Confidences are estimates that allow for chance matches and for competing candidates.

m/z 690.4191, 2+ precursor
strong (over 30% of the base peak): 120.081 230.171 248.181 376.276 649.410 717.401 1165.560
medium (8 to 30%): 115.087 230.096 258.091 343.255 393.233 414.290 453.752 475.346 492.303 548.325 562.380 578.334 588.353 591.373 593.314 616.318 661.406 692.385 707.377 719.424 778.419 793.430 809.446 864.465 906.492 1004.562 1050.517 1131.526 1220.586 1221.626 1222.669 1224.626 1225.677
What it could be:
* [TMT6plex]-YVVQIGDK[TMT6plex] [very high]
Modified residues: a TMT 6/10/11-plex tag on the N-terminus and a TMT 6/10/11-plex tag on K8; Chemical formula: C58[13C]8H108N12[15N]2O17; Theoretical neutral mass: 1378.8226 Da; Error: +0.8 ppm; Explained intensity: 28%; Backbone bonds with an ion: 6 of 7; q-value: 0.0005
Marked peaks:
  230.17 intact tag
  376.28 y1
  393.23 b1
  492.30 b2
  548.33 y3
  591.37 b3
  661.41 y4
  719.42 b4
  1004.56 b7
Likely also present: [TMT6plex]-IASSEFADDPC[Carbamidomethyl]SSVK[TMT6plex] (3+, m/z 691.02): b2 414.29, y2 475.35, y3 562.38, b4 588.35, y4 649.41, b5 717.40, b6 864.47, y6 906.49, b9 1165.56

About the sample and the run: The sample derives from Rattus norvegicus. Digestion protease: trypsin. Recorded with HCD fragmentation (instrument: Q Exactive HF).